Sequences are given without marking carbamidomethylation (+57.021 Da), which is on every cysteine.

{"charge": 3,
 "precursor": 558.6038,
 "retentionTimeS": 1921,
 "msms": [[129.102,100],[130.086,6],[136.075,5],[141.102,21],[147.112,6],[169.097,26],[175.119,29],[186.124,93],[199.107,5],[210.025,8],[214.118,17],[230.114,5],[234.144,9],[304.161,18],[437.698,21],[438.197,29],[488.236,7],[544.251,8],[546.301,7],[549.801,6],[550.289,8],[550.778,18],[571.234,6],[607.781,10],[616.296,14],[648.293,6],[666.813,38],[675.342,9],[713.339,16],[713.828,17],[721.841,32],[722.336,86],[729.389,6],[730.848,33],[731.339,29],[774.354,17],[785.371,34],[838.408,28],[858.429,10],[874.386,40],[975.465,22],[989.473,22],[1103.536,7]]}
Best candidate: NVQTQQHYEENKR
Conf.: firm
Formula: C69H108N24O25; Theoretical neutral mass: 1672.7917 Da; Intensity explained: 47%; Bonds covered: 8 of 12; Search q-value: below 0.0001
Peaks accounted for:
136.075  imm Y
175.119  y1
186.124  a2
214.118  b2
230.114  int(QT)
488.236  y7++
546.301  y4
607.781  y9-NH3++
616.296  y9++
666.813  y10++
675.342  y5
721.841  y11-H2O++
722.336  y11-NH3++
730.848  y11++
838.408  y6
975.465  y7

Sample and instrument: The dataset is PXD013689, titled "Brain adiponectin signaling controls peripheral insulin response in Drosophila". Biological source: Drosophila melanogaster. The sample: material: whole larvae lysate; extract: anti-Myc immunoprecipitation. The sample was digested using trypsin. The experiment used Q Exactive as its mass spectrometer.